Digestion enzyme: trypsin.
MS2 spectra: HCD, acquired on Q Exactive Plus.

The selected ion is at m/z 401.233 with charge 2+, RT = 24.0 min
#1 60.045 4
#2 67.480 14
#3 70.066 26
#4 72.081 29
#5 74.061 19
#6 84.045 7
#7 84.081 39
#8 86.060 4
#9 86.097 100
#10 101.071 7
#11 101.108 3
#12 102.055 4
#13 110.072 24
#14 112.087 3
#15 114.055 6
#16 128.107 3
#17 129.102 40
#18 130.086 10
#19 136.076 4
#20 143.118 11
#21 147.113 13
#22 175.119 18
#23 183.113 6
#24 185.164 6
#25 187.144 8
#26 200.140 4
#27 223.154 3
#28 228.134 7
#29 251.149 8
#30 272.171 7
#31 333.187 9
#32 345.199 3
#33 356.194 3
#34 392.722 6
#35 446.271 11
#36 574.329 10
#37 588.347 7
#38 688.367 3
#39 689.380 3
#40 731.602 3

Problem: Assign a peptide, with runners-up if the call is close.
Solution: INQLSAR
Conf.: almost certain, 98%
Next best: none found

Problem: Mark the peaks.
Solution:
175.12	y1
333.19	y3
446.27	y4
574.33	y5
688.37	y6
228.13	b2
356.19	b3
200.14	a2
392.72	prec-NH3^2
60.05	immonium S
84.05	immonium Q-NH3
86.10	immonium L/I
101.07	immonium Q
112.09	immonium R-NH3

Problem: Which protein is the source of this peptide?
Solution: Microtubule-actin cross-linking factor 1, isoforms 6/7 (MACF1, O94854), residues 3116 to 3122.

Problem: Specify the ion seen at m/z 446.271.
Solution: The signal at m/z 446.271 is annotated y4: the last 4 residues (LSAR), charge 1+.

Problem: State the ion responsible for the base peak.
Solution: That's immonium L/I at m/z 86.097, in other words the immonium ion of leucine or isoleucine.